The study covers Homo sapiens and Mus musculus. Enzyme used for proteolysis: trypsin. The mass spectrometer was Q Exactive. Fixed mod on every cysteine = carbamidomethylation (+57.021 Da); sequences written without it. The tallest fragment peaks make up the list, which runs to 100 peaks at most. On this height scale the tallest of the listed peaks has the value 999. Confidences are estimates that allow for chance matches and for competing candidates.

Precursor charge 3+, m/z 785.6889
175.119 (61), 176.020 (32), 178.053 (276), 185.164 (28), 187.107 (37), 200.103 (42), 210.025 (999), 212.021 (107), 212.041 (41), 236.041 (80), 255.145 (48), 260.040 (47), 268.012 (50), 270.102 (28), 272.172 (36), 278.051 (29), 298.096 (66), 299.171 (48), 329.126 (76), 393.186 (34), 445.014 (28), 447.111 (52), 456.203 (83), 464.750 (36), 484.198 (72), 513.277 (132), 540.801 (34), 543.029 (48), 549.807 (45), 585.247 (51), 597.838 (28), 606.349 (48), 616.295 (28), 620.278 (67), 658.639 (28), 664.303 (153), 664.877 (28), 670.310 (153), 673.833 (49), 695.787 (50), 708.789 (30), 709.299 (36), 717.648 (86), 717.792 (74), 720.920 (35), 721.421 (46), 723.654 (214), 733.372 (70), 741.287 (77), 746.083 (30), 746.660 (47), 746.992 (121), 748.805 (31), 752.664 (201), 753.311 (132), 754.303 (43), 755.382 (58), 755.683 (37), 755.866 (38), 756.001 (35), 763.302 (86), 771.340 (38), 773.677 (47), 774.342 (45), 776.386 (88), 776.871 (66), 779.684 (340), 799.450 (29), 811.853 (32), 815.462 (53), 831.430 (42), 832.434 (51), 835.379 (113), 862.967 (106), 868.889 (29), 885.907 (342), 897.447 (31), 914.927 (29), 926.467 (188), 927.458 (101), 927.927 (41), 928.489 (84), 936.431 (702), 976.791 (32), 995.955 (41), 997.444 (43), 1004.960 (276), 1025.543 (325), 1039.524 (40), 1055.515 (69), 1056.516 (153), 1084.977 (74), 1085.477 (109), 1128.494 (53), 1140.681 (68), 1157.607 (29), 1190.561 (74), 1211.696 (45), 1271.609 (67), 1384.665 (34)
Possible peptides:
1. VSCHTTCYRPTCVISTCPR	99%
Elemental formula: C95H155N31O31S4
Calculated monoisotopic mass: 2354.0388 Da
Precursor error: +2.6 ppm
Bonds covered: 13 of 18
What each peak is: 175.119 is y1, 272.172 is y2, 620.278 is y5, 733.372 is y6, 832.434 is y7, 1190.561 is y10, 673.833 is y11^2, 835.379 is y13^2, 885.907 is y14^2, 936.431 is y15^2, 1004.960 is y16^2, 670.310 is y16^3, 1084.977 is y17^2, 723.654 is y17^3, 1128.494 is y18^2, 752.664 is y18^3, 187.107 is b2, 484.198 is b4, 585.247 is b5, 811.853 is b13^2, 255.145 is y2-NH3, 927.927 is y15-NH3^2, 995.955 is y16-H2O^2, 329.126 is b3-H2O, 753.311 is b12-H2O^2, 456.203 is a4, 779.684 is precursor-H2O^3, 1085.477 is y17^2 13C